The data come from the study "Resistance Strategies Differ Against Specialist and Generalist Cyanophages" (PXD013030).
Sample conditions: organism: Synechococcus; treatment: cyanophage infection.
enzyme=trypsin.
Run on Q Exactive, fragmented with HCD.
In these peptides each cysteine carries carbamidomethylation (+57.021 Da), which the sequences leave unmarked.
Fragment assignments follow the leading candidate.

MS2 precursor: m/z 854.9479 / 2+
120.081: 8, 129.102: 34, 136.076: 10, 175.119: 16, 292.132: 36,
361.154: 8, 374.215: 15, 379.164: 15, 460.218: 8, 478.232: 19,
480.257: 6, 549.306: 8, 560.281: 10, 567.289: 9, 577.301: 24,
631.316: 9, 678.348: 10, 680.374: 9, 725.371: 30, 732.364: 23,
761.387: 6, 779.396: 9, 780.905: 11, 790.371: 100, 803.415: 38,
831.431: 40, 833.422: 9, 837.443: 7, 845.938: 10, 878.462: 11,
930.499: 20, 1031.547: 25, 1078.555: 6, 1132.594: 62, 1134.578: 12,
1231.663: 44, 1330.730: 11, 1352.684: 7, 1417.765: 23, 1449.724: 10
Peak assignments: y1 at 175.119, y4 at 374.215, y6 at 560.281, y7 at 631.316, y8 at 732.364, y9 at 831.431, y10 at 930.499, y11 at 1031.547, y12 at 1132.594, y13 at 1231.663, y14 at 1330.730, y15 at 1417.765, b2 at 292.132, b3 at 379.164, b4 at 478.232, b5 at 577.301, b6 at 678.348, b7 at 779.396, b8 at 878.462, b3-H2O at 361.154, b4-H2O at 460.218, b7-H2O at 761.387, a5 at 549.306, precursor-H2O 2+ at 845.938
Best candidate: M(diox)KSVVTTVVTAADAAGR [probable]
Formula: C70H125N21O26S
Theoretical neutral mass: 1707.8825 Da
Explained intensity: 60%
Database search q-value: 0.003
Observed mass: 1707.881 Da